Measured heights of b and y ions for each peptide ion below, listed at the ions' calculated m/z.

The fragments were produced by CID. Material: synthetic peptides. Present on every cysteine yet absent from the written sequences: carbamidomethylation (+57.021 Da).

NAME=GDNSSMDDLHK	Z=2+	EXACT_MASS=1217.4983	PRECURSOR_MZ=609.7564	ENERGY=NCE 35
| m/z | RA | assignment |
| ---: | ---: | ---: |
| 173.056 | 1 | b2 |
| 284.172 | 10 | y2 |
| 287.099 | 3 | b3 |
| 314.158 | 1 | y5++ |
| 374.131 | 9 | b4 |
| 397.256 | 12 | y3 |
| 423.195 | 2 | y7++ |
| 461.163 | 4 | b5 |
| 466.711 | 8 | y8++ |
| 512.283 | 24 | y4 |
| 523.732 | 100 | y9++ |
| 536.704 | 1 | b10++ |
| 581.246 | 9 | y10++ |
| 592.203 | 59 | b6 |
| 627.310 | 31 | y5 |
| 707.230 | 8 | b7 |
| 758.350 | 48 | y6 |
| 822.257 | 6 | b8 |
| 845.382 | 68 | y7 |
| 932.414 | 31 | y8 |
| 935.341 | 5 | b9 |
| 1046.457 | 4 | y9 |
| 1072.400 | 30 | b10 |

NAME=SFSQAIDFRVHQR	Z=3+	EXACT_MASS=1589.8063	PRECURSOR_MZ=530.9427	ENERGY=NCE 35
| m/z | RA | assignment |
| ---: | ---: | ---: |
| 175.119 | 2 | y1 |
| 235.108 | 15 | b2 |
| 270.156 | 1 | y4++ |
| 303.178 | 1 | y2 |
| 322.140 | 2 | b3 |
| 348.207 | 1 | y5++ |
| 421.741 | 28 | y6++ |
| 440.236 | 4 | y3 |
| 450.198 | 2 | b4 |
| 479.254 | 13 | y7++ |
| 526.762 | 1 | b9++ |
| 535.796 | 2 | y8++ |
| 539.305 | 1 | y4 |
| 571.315 | 25 | y9++ |
| 576.296 | 1 | b10++ |
| 634.320 | 2 | b6 |
| 635.344 | 21 | y10++ |
| 644.825 | 1 | b11++ |
| 678.860 | 100 | y11++ |
| 695.406 | 1 | y5 |
| 708.855 | 1 | b12++ |
| 749.346 | 3 | b7 |
| 842.474 | 2 | y6 |
| 896.415 | 1 | b8 |
| 957.501 | 1 | y7 |
| 1151.584 | 1 | b10 |

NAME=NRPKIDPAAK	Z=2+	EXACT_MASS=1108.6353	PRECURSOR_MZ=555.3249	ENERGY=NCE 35
| m/z | RA | assignment |
| ---: | ---: | ---: |
| 218.150 | 4 | y2 |
| 251.137 | 1 | y5++ |
| 271.151 | 3 | b2 |
| 289.187 | 2 | y3 |
| 305.195 | 1 | b5++ |
| 362.709 | 1 | b6++ |
| 368.204 | 5 | b3 |
| 386.240 | 75 | y4 |
| 446.754 | 3 | b8++ |
| 482.272 | 9 | b9++ |
| 496.299 | 2 | b4 |
| 498.303 | 1 | y9++ |
| 501.267 | 2 | y5 |
| 609.383 | 3 | b5 |
| 614.351 | 1 | y6 |
| 724.410 | 100 | b6 |
| 742.446 | 1 | y7 |
| 821.463 | 1 | b7 |
| 839.499 | 5 | y8 |
| 892.500 | 3 | b8 |
| 963.537 | 4 | b9 |
| 995.600 | 1 | y9 |

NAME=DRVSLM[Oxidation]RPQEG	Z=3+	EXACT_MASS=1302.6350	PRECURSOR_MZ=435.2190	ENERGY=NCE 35
| m/z | RA | assignment |
| ---: | ---: | ---: |
| 186.106 | 1 | b3++ |
| 205.082 | 9 | y2 |
| 229.622 | 2 | b4++ |
| 272.135 | 11 | b2 |
| 286.164 | 5 | b5++ |
| 293.651 | 1 | y5++ |
| 333.140 | 2 | y3 |
| 359.681 | 17 | b6++ |
| 367.169 | 17 | y6++ |
| 371.204 | 18 | b3 |
| 423.711 | 48 | y7++ |
| 430.193 | 1 | y4 |
| 437.732 | 3 | b7++ |
| 458.236 | 8 | b4 |
| 467.227 | 9 | y8++ |
| 486.258 | 3 | b8++ |
| 516.761 | 4 | y9++ |
| 550.287 | 85 | b9++ |
| 571.320 | 17 | b5 |
| 586.294 | 10 | y5 |
| 594.811 | 1 | y10++ |
| 614.809 | 100 | b10++ |
| 718.355 | 1 | b6 |
| 733.330 | 5 | y6 |
| 846.414 | 1 | y7 |
| 874.456 | 1 | b7 |
| 971.509 | 1 | b8 |

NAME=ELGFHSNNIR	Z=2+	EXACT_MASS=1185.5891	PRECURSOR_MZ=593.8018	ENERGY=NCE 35
| m/z | RA | assignment |
| ---: | ---: | ---: |
| 175.119 | 4 | y1 |
| 243.134 | 2 | b2 |
| 288.203 | 5 | y2 |
| 300.155 | 4 | b3 |
| 302.164 | 1 | y5++ |
| 336.161 | 1 | b6++ |
| 370.694 | 44 | y6++ |
| 393.182 | 1 | b7++ |
| 402.246 | 7 | y3 |
| 444.228 | 14 | y7++ |
| 447.224 | 4 | b4 |
| 450.204 | 1 | b8++ |
| 472.738 | 81 | y8++ |
| 506.746 | 1 | b9++ |
| 516.289 | 19 | y4 |
| 529.281 | 53 | y9++ |
| 584.283 | 8 | b5 |
| 603.321 | 100 | y5 |
| 671.315 | 5 | b6 |
| 740.380 | 90 | y6 |
| 785.358 | 2 | b7 |
| 887.448 | 6 | y7 |
| 899.401 | 3 | b8 |
| 944.470 | 19 | y8 |
| 1012.485 | 7 | b9 |
| 1057.554 | 1 | y9 |